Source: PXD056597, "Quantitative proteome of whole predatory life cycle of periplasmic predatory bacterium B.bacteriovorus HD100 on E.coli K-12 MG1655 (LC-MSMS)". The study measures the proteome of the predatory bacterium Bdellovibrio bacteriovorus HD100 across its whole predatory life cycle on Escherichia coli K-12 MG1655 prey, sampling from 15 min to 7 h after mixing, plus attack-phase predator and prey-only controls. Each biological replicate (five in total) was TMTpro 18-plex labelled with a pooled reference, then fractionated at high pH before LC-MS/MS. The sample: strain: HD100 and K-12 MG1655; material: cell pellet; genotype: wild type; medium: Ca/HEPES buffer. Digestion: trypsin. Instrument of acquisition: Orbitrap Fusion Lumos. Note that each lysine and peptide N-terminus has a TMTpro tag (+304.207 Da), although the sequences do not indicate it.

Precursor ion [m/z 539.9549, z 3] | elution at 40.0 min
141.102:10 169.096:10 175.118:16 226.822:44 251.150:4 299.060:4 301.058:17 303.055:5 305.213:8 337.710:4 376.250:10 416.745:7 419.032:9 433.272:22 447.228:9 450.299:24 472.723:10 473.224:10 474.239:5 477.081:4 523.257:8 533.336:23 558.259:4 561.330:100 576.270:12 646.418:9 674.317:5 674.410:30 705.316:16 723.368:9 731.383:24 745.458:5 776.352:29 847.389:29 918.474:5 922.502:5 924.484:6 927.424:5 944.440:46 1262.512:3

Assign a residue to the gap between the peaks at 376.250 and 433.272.
The interval measures 57.022 and matches glycine (G), residue mass 57.021.

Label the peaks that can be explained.
175.118 y1 +R | 447.228 y4 +NGT | 576.270 y5 +E | 705.316 y6 +E | 776.352 y7 +A | 847.389 y8 +A | 944.440 y9 +P | 472.723 y9²⁺ | 376.250 b1 +A | 433.272 b2 +G | 561.330 b3 +Q | 674.410 b4 +L | 558.259 y5-H2O | 533.336 a3 | 646.418 a4 | 141.102 int. PA-CO | 169.096 int. PA | 305.213 whole tag | 473.224 y9²⁺ 13C

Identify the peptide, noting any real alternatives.
AGQLPAAEENGTR
Assignment confidence: 0.99

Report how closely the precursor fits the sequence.
With a calculated m/z of 539.9554, the error comes to -0.9 ppm.